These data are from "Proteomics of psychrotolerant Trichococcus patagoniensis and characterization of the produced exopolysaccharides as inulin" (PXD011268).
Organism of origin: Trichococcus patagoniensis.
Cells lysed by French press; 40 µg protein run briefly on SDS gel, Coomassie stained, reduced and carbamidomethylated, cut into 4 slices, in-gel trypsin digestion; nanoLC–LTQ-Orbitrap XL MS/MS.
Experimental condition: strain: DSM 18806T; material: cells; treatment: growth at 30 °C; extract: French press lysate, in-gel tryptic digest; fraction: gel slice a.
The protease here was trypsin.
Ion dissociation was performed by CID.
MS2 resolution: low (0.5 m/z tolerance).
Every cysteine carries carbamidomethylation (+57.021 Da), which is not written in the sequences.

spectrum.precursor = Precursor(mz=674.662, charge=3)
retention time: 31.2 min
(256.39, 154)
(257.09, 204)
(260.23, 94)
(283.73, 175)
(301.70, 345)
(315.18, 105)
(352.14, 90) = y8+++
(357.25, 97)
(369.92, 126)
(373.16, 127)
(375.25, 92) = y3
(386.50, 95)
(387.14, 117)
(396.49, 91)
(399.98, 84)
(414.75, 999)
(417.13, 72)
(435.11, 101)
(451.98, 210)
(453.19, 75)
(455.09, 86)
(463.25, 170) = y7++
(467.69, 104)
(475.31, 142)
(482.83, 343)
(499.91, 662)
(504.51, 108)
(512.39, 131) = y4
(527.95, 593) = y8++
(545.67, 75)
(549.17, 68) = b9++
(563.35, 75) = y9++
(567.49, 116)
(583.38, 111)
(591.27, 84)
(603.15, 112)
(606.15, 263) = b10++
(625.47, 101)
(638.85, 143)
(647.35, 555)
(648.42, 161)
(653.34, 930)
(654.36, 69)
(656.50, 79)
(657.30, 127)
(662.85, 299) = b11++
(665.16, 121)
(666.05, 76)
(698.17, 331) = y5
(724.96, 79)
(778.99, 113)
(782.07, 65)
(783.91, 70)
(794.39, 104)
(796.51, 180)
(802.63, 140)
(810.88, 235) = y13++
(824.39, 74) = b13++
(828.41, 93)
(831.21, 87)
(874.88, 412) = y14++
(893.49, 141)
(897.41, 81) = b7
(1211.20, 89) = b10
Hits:
1) CIKNM(ox)YAAENIWHSIR (prob. 99%)
Matched intensity: 26% | Cleavages seen: 9 of 15 | Taxon: Trichococcus patagoniensis | Observed mass: 2020.964 Da